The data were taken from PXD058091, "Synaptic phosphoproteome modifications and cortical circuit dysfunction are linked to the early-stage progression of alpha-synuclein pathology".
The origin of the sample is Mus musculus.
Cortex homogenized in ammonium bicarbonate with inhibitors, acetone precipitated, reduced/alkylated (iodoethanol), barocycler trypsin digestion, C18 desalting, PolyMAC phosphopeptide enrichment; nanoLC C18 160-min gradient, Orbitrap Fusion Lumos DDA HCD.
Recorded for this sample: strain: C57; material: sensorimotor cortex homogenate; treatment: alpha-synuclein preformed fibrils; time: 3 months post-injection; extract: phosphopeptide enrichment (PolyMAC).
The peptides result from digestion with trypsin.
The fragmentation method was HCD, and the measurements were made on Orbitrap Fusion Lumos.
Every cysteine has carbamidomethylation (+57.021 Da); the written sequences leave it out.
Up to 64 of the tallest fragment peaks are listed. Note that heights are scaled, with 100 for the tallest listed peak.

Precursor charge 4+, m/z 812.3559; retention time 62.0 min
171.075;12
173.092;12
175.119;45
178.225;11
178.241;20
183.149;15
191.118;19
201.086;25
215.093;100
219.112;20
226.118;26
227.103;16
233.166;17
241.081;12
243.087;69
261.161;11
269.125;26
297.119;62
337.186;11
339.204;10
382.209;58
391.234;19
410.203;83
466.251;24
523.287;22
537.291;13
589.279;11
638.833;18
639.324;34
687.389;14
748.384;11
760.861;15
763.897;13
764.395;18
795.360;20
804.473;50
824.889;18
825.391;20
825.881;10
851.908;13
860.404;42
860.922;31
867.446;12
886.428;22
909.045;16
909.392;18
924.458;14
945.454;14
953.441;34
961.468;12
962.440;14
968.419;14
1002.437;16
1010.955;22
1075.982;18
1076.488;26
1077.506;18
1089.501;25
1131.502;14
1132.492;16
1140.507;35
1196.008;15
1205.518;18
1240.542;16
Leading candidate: [Gln->pyro-Glu]-QNALLFAEEEDGEAGAEDKRS[Phospho]QEEAPGHR - 90%
Modifications: cyclisation to pyroglutamate on the N-terminus and phosphorylation on S21; Chemical formula: C131H201N40O55P; Theoretical neutral mass: 3245.3899 Da; Mass error: +1.4 ppm; Share of listed intensity explained: 37%; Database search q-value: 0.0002; Protein match: Neurosecretory protein VGF (Vgf, Q0VGU4); Protein positions: 403-431; Organism: Mus musculus; Order not shown by the fragments: Q1-A3, F6-D11, G12-E13, A14-E24, P26-H28
Fragment ions:
y1: 175.119
int(APG): 226.118
a3: 269.125
b3: 297.119
a4: 382.209
b4: 410.203
y4: 466.251
b5: 523.287
y5: 537.291
y11-H3PO4^2: 638.833
y13-H3PO4^2: 760.861
y15-H3PO4^2: 824.889
y15-H3PO4^2+i: 825.391
y16-H3PO4^2: 860.404
y16^2: 909.392
y18-H3PO4^2: 953.441
y18^2: 1002.437
y19-H3PO4^2: 1010.955